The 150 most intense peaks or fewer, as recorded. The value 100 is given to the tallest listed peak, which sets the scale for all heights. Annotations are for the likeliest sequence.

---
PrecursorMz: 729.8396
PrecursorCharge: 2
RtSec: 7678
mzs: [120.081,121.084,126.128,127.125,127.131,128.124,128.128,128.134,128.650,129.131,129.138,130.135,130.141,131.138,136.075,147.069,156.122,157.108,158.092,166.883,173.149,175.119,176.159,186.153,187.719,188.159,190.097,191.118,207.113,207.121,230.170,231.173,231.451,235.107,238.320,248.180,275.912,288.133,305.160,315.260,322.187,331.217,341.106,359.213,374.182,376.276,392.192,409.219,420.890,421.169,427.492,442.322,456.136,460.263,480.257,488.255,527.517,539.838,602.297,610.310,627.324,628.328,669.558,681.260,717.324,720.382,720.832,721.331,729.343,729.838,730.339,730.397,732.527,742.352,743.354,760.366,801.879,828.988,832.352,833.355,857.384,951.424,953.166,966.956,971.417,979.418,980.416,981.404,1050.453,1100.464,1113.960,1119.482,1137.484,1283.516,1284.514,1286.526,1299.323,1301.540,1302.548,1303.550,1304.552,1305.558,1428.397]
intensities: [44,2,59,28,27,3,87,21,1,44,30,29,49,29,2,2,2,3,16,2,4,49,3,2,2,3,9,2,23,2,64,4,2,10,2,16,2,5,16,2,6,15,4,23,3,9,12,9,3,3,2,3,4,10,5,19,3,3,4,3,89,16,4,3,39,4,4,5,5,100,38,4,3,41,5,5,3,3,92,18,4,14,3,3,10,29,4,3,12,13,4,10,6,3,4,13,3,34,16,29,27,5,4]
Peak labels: 175.119 [y1], 322.187 [y2], 409.219 [y3], 480.257 [y4], 627.324 [y5], 742.352 [y6], 857.384 [y7], 971.417 [y8], 1100.464 [y9], 359.213 [b1], 488.255 [b2], 602.297 [b3], 717.324 [b4], 832.352 [b5], 979.418 [b6], 1050.453 [b7], 1137.484 [b8], 157.108 [y1-H2O], 158.092 [y1-NH3], 305.160 [y2-NH3], 392.192 [y3-NH3], 1119.482 [b8-H2O], 331.217 [a1], 460.263 [a2], 951.424 [a6], 720.832 [p-H2O++], 721.331 [p-NH3++], 729.838 [p++], 207.113 [internal SF-CO], 235.107 [internal SF], 421.169 [internal DFAS], 120.081 [immonium F], 230.170 [cleaved tag], 126.128 [tag reporter], 127.125 [tag reporter], 127.131 [tag reporter], 128.124 [tag reporter], 128.128 [tag reporter], 128.134 [tag reporter], 129.131 [tag reporter], 129.138 [tag reporter], 130.135 [tag reporter], 130.141 [tag reporter], 131.138 [tag reporter], 121.084 [immonium F 13C], 231.173 [cleaved tag 13C], 628.328 [y5 13C], 730.339 [p++ 13C], 743.354 [y6 13C], 833.355 [b5 13C], 980.416 [b6 13C]
First choice: [TMT6plex]-EENDDFASFR (near certain)
Calculated mass: 1457.6626 Da; Precursor error: +1.4 ppm; Bonds covered: 9 of 9; Neutral mass: 1457.665 Da; Residues whose order the peaks leave open: none

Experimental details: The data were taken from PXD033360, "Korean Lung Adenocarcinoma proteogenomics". The origin of the sample is Homo sapiens. Recorded for this sample: material: lung tissue; clinical group: never-smoker lung adenocarcinoma without EGFR or ALK alteration; extract: tryptic peptides, high-pH reversed-phase fraction, global proteome; fraction: 23. The proteins underwent trypsin digestion. Note that the data were acquired on Q Exactive with HCD fragmentation.